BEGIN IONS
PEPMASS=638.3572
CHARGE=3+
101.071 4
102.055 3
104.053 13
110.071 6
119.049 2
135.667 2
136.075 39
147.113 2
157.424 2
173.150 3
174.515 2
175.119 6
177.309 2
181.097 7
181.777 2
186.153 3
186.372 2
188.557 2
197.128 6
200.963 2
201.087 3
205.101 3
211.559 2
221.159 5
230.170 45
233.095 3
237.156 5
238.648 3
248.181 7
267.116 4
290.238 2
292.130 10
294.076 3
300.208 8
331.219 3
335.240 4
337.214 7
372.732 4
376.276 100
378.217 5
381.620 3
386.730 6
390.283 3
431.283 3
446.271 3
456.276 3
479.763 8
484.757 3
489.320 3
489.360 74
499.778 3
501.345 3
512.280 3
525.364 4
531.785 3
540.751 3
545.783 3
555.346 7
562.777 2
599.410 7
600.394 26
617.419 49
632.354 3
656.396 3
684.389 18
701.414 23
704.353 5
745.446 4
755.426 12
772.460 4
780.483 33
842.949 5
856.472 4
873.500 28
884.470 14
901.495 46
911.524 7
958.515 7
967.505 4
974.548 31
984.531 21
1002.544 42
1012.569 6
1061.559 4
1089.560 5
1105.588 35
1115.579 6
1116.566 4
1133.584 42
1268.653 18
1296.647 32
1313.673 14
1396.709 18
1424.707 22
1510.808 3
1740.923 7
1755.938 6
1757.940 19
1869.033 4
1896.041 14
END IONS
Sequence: [TMT6plex]-SRVEAETMYQIK[TMT6plex] 99%
Formula: C78[13C]8H143N19[15N]2O25S
Calculated monoisotopic mass: 1912.0494 Da
Explained intensity: 77%
Bond coverage: 9 of 11
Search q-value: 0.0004
Residues the ladder does not order: S1-R2, V3-E4
Labelled peaks:
m/z 376.276: y1
m/z 489.360: y2
m/z 617.419: y3
m/z 901.495: b6
m/z 230.170: tag ion
m/z 1133.584: b8
m/z 1002.544: b7
m/z 136.075: Imm-Y
m/z 1105.588: a8
m/z 780.483: y4
m/z 1296.647: b9
m/z 974.548: a7
m/z 873.500: a6
m/z 600.394: y3-NH3
m/z 701.414: b4
m/z 1424.707: b10
m/z 984.531: b7-H2O
m/z 1396.709: a10
m/z 684.389: b4-NH3
m/z 1268.653: a9
m/z 884.470: b6-NH3
m/z 104.053: Imm-M
m/z 755.426: b5-NH3
m/z 292.130: int YQ
m/z 599.410: y3-H2O
m/z 555.346: b3-NH3
m/z 911.524: y5
m/z 386.730: b5²⁺
m/z 1012.569: y6
m/z 1115.579: b8-H2O
m/z 378.217: b5-NH3²⁺
m/z 237.156: b2²⁺
m/z 101.071: Imm-Q
m/z 1116.566: b8-NH3
m/z 772.460: b5
m/z 456.276: b2-NH3
m/z 233.095: int TM
m/z 102.055: Imm-E
m/z 205.101: int TM-CO
m/z 201.087: int EA
m/z 632.354: p-H2O³⁺

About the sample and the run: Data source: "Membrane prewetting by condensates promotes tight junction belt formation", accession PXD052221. Material from Canis lupus familiaris was analysed. Sample details: strain: MDCK-II. Digest: trypsin. The instrument used was Orbitrap Fusion Lumos.